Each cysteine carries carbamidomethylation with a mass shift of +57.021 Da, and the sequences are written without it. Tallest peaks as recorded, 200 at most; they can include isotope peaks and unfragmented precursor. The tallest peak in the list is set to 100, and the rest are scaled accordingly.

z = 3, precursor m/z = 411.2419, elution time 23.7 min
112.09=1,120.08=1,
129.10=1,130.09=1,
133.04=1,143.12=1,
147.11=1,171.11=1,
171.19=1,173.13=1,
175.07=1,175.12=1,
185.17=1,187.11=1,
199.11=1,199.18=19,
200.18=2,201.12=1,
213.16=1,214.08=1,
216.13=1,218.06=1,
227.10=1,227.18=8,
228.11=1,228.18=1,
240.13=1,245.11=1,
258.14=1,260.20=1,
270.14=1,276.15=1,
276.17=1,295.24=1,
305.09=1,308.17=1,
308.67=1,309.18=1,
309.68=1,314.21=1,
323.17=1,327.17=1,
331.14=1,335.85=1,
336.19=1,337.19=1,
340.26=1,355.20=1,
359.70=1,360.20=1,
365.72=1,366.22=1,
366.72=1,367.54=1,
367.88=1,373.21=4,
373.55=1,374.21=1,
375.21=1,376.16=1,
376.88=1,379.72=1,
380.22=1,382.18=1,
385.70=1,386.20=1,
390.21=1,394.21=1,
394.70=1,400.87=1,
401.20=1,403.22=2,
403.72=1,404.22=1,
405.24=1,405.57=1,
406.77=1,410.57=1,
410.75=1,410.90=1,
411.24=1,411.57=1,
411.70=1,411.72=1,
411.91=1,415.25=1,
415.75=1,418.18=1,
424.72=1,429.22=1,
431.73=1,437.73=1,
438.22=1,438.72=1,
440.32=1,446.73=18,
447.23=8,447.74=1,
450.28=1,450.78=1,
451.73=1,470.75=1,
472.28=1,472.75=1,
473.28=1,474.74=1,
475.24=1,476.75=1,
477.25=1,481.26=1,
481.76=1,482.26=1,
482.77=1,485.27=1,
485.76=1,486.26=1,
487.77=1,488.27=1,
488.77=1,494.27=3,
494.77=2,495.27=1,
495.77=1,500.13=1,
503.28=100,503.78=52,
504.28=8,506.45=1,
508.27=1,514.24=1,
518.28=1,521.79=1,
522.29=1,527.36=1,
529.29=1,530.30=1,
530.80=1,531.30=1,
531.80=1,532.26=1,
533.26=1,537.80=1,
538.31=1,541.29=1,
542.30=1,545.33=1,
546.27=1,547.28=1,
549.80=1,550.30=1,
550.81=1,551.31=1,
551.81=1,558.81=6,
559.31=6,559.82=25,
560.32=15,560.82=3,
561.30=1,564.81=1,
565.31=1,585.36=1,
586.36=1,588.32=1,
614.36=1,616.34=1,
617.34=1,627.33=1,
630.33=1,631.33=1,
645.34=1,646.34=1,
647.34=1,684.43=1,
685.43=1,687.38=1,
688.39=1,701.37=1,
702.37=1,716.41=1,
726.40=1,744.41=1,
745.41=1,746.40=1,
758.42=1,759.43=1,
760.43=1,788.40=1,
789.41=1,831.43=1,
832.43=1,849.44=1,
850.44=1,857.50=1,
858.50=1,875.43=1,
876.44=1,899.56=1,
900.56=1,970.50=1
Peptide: LLLSSATRNTR 90%
Elemental formula: C51H94N18O17; Monoisotopic mass: 1230.7044 Da; Precursor error: -0.5 ppm; Intensity explained: 86%; Observed mass: 1230.704 Da; Residues whose order the peaks leave open: T7-R8
Ions assigned: 112.09 = imm R-17, 173.13 = LS-28 internal, 175.07 = SS internal, 175.12 = y1, 199.18 = a2, 200.18 = a2+i, 201.12 = LS internal, 227.18 = b2, 228.18 = b2+i, 276.17 = y2, 314.21 = LLS internal, 335.85 = y9^3, 336.19 = y9^3+i, 340.26 = b3, 359.70 = y6^2, 360.20 = y6^2+i, 373.55 = y10^3, 390.21 = y3, 394.21 = y7-18^2, 394.70 = y7-17^2, 403.22 = y7^2, 403.72 = y7^2+i, 404.22 = y7^2+2i, 405.24 = parent-18^3, 405.57 = parent-17^3, 411.24 = parent^3, 411.57 = parent^3+i, 411.91 = parent^3+2i, 437.73 = y8-18^2, 438.22 = y8-17^2, 438.72 = y8-17^2+i, 446.73 = y8^2, 447.23 = y8^2+i, 447.74 = y8^2+2i, 494.27 = y9-18^2, 494.77 = y9-18^2+i, 495.27 = y9-18^2+2i, 495.77 = y9-18^2+3i, 503.28 = y9^2, 503.78 = y9^2+i, 504.28 = y9^2+2i, 529.29 = y4-17, 550.81 = y10-18^2, 551.31 = y10-18^2+i, 551.81 = y10-18^2+2i, 559.82 = y10^2, 560.32 = y10^2+i, 560.82 = y10^2+2i, 585.36 = b6, 586.36 = b6+i, 630.33 = y5-17, 631.33 = y5-17+i, 701.37 = y6-17, 702.37 = y6-17+i, 788.40 = y7-17, 789.41 = y7-17+i, 875.43 = y8-17, 876.44 = y8-17+i

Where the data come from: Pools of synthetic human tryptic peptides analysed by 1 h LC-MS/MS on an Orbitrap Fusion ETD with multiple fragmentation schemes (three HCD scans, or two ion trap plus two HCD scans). The sample: run type: standard. Peptides were fragmented with HCD. Source: synthetic peptides.